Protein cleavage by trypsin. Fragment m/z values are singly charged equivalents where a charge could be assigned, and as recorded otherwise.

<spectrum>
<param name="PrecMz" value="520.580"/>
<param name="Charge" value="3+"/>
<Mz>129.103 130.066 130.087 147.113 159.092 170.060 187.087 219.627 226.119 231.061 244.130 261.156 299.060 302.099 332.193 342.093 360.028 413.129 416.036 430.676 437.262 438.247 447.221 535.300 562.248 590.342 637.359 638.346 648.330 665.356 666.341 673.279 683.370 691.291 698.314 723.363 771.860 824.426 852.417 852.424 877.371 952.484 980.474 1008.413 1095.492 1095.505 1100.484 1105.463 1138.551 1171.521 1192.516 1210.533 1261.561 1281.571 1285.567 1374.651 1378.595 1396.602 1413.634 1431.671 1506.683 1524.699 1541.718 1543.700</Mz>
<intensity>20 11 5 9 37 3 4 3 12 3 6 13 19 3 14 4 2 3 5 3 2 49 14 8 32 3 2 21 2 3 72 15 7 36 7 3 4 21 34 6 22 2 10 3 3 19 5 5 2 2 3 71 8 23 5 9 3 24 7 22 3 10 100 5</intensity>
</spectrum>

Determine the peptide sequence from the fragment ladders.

The precursor, m/z 520.580 with charge state 3+, has neutral mass 1558.718 Da.

y ladder, starting at 19.018 for water plus a proton, read from the C-terminus:
y1 147.113: +128.095 = K
y2 261.156: +114.043 = N
y3 332.193: +71.037 = A
y4 447.221: +115.028 = D
y5 562.248: +115.027 = D
y6 691.291: +129.043 = E
y7 877.371: +186.080 = W
y8 1008.413: +131.042 = M
y9 1105.463: +97.050 = P
y10 1261.561: +156.098 = R
y11 1374.651: +113.090 = L/I
y12 1431.671: +57.020 = G
Between the last y ion and the whole peptide (MH+): 128.05 = Q

Starting from a proton (1.007), the b series reads from the N-terminus:
b ion 683.370: +682.363 = residues left unassigned
b ion 1413.634: +730.264 = residues left unassigned
From the final b ion to the whole peptide (MH+ minus water): 128.08 = K

Record: peptide QGIRPMWEDDANK, matched; mass 1558.720 Da, calculated. Telling L from I takes more than these masses.

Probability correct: 0.99
Explained peaks:
mz,ion
147.113,y1
261.156,y2
332.193,y3
447.221,y4
562.248,y5
691.291,y6
877.371,y7
1008.413,y8
1105.463,y9
1261.561,y10
1374.651,y11
1431.671,y12
683.370,b6
1413.634,b12
129.103,y1-H2O
130.087,y1-NH3
244.130,y2-NH3
673.279,y6-H2O
430.676,y7-NH3^2+
437.262,b4-H2O
438.247,b4-NH3
219.627,b4-NH3^2+
535.300,b5-NH3
665.356,b6-H2O
666.341,b6-NH3
852.417,b7-NH3
980.474,b8-H2O
1095.505,b9-H2O
1210.533,b10-H2O
1281.571,b11-H2O
1396.602,b12-NH3
698.314,b12-H2O^2+
231.061,internal DD
302.099,internal DDA
159.092,Imm-W